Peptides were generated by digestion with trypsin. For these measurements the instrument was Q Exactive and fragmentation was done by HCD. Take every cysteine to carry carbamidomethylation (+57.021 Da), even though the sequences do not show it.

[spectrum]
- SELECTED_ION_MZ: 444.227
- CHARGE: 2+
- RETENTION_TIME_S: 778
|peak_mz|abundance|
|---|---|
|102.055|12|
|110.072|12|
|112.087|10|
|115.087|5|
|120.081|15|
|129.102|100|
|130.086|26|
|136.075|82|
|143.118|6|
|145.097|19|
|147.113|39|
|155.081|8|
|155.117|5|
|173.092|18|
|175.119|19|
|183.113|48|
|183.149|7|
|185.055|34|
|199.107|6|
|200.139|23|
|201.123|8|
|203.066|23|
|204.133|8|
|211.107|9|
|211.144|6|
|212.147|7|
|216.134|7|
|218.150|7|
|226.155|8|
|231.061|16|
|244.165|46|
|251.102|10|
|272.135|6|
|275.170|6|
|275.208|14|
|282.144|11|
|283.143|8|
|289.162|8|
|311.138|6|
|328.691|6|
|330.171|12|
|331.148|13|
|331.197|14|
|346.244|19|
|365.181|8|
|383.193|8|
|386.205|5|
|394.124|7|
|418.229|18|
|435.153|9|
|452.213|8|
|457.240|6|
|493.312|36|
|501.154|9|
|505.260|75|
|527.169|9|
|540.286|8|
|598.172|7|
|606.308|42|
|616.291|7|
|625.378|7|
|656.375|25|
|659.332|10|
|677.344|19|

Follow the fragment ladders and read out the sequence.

Since the precursor at m/z 444.227 has charge 2+, its neutral mass is 886.439 Da.

Start at 19.018 (water plus a proton) and follow the y series from the C-terminus:
y1 147.113: +128.095 = K
y2 244.165: +97.052 = P
y3 331.197: +87.032 = S
y4 418.229: +87.032 = S
y5 505.260: +87.031 = S
y6 606.308: +101.048 = T
y7 677.344: +71.036 = A
Difference between MH+ and the last y ion: 210.10 = residues not identified by this step

b fragments, read from the N-terminus, starting with one proton (1.007):
b ion 211.107: +210.100 = residues not identified by this step
b ion 282.144: +71.037 = A
b ion 383.193: +101.049 = T

From these steps alone: [210.100 Da]ATSSSPK.

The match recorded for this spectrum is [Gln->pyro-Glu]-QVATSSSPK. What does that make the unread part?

- [Gln->pyro-Glu]-QV: calculated 210.100, observed 210.100
The whole peptide comes to 886.440 Da, against 886.439 measured.

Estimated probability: 99%
Labelled peaks:
129.102 y1-H2O
130.086 y1-NH3
147.113 y1
183.113 a2
211.107 b2
226.155 y2-H2O
244.165 y2
282.144 b3
330.171 y7-H2O++
331.197 y3
365.181 b4-H2O
383.193 b4
418.229 y4
452.213 b5-H2O
505.260 y5
606.308 y6
659.332 y7-H2O
677.344 y7